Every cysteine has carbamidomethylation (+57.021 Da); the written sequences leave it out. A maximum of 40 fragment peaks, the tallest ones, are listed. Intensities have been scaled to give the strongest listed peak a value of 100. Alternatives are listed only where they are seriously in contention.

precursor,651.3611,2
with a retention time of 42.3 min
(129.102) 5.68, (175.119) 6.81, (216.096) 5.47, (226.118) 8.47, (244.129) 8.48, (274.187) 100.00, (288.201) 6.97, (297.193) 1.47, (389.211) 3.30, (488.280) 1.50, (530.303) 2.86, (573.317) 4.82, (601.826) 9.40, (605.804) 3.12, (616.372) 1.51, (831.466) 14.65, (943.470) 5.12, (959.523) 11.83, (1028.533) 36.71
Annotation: 274.19 -> y2; 1028.53 -> b10; 831.47 -> y7; 959.52 -> y8; 601.83 -> y11^2; 244.13 -> b3; 226.12 -> b3-18; 175.12 -> y1; 129.10 -> a2; 216.10 -> int. QS; 573.32 -> y10^2; 389.21 -> y3; 616.37 -> y5; 488.28 -> y4
Suggested sequence: VGSVQSQKVDVR
Assignment confidence: 99%
Calculated mass: 1300.7099 Da | Precursor mass error: -1.7 ppm | Explained intensity: 92% | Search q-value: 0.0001 | Species: Pseudomonas putida

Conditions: Organism: Pseudomonas putida KT2440. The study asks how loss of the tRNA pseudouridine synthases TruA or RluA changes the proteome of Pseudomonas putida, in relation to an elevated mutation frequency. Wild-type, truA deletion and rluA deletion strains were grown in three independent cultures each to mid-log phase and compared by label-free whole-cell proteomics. Experimental condition: strain: PaW85 (KT2440 isogenic); material: whole cells; genotype: rluA deletion; medium: M9 glucose + casamino acids; time: mid-log phase. Protease for the digest: trypsin. Tandem mass spectra were obtained on LTQ Orbitrap XL.